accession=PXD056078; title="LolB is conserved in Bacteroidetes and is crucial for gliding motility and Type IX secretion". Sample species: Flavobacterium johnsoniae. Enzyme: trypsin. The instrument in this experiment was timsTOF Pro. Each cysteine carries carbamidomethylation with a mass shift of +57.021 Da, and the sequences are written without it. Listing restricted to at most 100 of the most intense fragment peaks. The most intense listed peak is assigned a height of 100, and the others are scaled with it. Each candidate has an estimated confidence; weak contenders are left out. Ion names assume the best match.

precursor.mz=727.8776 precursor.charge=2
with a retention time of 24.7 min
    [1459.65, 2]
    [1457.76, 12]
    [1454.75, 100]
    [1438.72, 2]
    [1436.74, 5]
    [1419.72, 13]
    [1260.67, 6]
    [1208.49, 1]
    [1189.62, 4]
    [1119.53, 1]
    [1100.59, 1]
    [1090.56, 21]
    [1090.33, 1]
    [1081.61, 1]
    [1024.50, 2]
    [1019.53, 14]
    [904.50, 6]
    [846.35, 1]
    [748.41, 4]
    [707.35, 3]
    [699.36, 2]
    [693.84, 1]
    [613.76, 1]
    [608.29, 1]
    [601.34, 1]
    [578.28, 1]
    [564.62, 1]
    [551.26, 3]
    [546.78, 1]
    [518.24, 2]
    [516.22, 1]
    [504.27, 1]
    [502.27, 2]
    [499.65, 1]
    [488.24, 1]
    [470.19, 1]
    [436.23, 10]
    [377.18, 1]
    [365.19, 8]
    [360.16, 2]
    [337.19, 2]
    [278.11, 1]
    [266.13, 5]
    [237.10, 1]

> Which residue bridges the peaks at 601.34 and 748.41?
Gap: 147.07 | Match: phenylalanine (F) | Residue mass: 147.07

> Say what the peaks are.
y5 (502.27), y6 (601.34), y7 (748.41), y9 (904.50), y10 (1019.53), y11 (1090.56), y12 (1189.62), y13 (1260.67), y14^2 (699.36), b3 (266.13), b4 (365.19), b5 (436.23), b6 (551.26), b7 (608.29), b8 (707.35), b11 (1024.50), precursor (1454.75)

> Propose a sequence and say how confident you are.
GHAVAN(deam)GVFVAAANR (high)

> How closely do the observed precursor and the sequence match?
The calculated m/z is 727.8786, so the error is -1.3 ppm.

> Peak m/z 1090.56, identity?
m/z 1090.56 is due to y11, that is, the last 11 residues (ANGVFVAAANR), charge 1+.